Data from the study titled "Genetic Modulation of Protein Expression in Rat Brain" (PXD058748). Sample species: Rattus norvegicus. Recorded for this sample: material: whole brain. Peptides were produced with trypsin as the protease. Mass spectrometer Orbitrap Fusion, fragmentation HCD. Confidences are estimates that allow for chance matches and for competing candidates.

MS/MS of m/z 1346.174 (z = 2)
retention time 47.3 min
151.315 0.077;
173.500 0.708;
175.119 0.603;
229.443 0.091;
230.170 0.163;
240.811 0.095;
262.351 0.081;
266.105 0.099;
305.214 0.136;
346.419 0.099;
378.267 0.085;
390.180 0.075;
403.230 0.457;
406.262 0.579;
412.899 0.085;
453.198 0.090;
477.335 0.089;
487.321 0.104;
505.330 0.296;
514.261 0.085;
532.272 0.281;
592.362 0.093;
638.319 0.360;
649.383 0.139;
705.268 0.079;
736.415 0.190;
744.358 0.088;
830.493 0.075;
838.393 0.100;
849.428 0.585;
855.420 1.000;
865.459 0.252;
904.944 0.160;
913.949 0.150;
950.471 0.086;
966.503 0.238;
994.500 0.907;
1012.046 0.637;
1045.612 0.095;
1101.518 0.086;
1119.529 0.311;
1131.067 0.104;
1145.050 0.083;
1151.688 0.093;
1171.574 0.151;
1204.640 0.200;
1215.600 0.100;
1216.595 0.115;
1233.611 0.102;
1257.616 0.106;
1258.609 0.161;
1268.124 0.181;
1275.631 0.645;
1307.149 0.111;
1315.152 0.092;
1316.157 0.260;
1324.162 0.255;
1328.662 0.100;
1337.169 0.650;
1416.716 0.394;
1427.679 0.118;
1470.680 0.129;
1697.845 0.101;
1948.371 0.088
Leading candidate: [TMTpro]-TVSGSEEPLPDTYRPPEEVER
Confidence: very strong, 99%
Mods: a TMTpro tag on the N-terminus | Matched intensity: 66% | Backbone bonds with an ion: 13 of 20 | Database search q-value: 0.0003
Peaks accounted for: 175.119 y1 | 305.214 tag ion | 378.267 a1 | 403.230 y3 | 406.262 b1 | 453.198 internal PPEE | 477.335 a2 | 487.321 b2-H2O | 505.330 b2 | 514.261 y4-H2O | 532.272 y4 | 592.362 b3 | 638.319 y10++ | 649.383 b4 | 736.415 b5 | 744.358 y12++ | 838.393 y7-NH3 | 849.428 y14++ | 855.420 y7 | 865.459 b6 | 904.944 y15-H2O++ | 913.949 y15++ | 966.503 a7 | 994.500 b7 | 1204.640 b9 | 1257.616 y10-H2O | 1258.609 y10-NH3 | 1275.631 y10 | 1337.169 p-H2O++ | 1416.716 b11 | 1470.680 y12-NH3 | 1697.845 y14